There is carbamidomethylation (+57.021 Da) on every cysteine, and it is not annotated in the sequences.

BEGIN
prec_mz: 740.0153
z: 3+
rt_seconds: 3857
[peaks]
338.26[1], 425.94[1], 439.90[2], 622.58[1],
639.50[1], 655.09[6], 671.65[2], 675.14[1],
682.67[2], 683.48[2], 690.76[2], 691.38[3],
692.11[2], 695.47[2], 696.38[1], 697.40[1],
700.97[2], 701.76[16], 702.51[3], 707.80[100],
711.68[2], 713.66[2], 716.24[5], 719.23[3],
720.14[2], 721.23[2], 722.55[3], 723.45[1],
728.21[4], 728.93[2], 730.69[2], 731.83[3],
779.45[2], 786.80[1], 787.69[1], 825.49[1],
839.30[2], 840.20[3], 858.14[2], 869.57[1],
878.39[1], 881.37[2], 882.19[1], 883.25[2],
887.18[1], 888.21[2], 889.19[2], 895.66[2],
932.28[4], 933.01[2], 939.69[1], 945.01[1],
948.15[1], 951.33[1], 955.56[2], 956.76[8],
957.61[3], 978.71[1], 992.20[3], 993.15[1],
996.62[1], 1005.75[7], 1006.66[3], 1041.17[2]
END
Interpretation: HAFSPVAS(+79.97)VESASGETLHSPK
Estimated confidence: 0.30
Alternatives: HAFS(+79.97)PVASVESASGETLHSPK, 0.30; HAFSPVASVESASGETLHS(+79.97)PK, 0.15; HAFSPVASVES(+79.97)ASGETLHSPK, 0.10
The peaks do not settle the modification site.
Protein match: Alpha-2-HS-glycoprotein (Ahsg, P29699)
Taxon: Mus musculus
Neutral mass: 2217.024 Da
What each peak is (top candidate):
707.80,precursor-H3PO4³⁺
956.76,y19-H3PO4²⁺
1005.75,y19²⁺
932.28,y18²⁺
992.20,y20-H3PO4²⁺
955.56,y9
439.90,b9-H3PO4²⁺

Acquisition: The sample under study is from Mus musculus. Recorded for this sample: material: heart; extract: phosphopeptide enrichment (Fe-IMAC); method: LTQ Orbitrap Velos, CID ion trap MS/MS. The sample was digested using trypsin. Peptides were fragmented with CID. Fragment m/z values are accurate only to about 0.5.